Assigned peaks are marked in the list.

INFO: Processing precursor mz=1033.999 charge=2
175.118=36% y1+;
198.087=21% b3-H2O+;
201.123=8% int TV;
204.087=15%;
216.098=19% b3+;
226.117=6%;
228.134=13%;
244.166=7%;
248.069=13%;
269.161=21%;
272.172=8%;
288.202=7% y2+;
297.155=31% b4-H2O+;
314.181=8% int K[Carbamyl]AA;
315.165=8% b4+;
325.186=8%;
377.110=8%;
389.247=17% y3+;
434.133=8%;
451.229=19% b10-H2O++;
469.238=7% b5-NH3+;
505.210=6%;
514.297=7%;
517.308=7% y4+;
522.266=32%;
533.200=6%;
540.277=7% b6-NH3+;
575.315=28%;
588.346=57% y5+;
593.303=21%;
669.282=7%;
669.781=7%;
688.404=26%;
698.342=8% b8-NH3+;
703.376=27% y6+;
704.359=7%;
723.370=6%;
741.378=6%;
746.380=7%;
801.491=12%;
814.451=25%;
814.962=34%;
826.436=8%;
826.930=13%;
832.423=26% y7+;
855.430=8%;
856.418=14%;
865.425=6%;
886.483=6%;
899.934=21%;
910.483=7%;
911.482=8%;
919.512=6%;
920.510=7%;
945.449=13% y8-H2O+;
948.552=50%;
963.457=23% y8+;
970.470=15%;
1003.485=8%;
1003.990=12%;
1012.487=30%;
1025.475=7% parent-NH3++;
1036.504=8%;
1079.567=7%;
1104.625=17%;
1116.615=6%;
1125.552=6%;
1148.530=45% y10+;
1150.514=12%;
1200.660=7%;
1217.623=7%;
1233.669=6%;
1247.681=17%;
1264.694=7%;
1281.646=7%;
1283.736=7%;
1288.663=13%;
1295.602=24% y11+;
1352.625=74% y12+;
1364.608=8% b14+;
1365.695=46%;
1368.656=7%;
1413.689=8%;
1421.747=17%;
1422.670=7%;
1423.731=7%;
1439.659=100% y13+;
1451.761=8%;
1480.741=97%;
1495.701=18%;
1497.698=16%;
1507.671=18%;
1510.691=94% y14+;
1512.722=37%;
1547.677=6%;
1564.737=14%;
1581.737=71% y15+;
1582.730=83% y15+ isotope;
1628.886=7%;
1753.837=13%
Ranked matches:
1. GGTVK[Carbamyl]AASGFNAMEDAQTLR 98%
Modifications: carbamylation on K5; Explained intensity: 46%; From protein: Annexin A4 (ANXA4, P09525); Position in protein: 5-24; Stretches of unproven order: G1-T3, N11-A12

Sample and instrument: Sample species: Homo sapiens. Conditions of this sample: strain: LoVo. Proteins were digested with trypsin. The spectra were recorded with HCD fragmentation.